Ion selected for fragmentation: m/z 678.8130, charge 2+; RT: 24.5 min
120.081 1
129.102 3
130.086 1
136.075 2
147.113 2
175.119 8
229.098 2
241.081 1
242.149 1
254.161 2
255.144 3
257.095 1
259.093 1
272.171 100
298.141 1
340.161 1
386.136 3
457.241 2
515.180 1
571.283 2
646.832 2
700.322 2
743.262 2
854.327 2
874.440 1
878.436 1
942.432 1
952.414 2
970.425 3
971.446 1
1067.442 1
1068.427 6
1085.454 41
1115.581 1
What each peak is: y1 at 175.119; a2 at 229.098; EE-H2O internal at 241.081; y2-H2O at 254.161; y2-NH3 at 255.144; b2 at 257.095; EE internal at 259.093; y2 at 272.171; b3 at 386.136; NKVD internal at 457.241; b4 at 515.180; b6 at 743.262; b7-NH3 at 854.327; a8 at 942.432; b8-H2O at 952.414; b8 at 970.425; b9-H2O at 1067.442; b9-NH3 at 1068.427; b9 at 1085.454
Proposed peptides:
1. C[Pyro-carbamidomethyl]LEENNKVDPR	0.75
Neutral mass: 1355.611 Da

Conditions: The sample was digested using trypsin. Note that fragmentation was by HCD.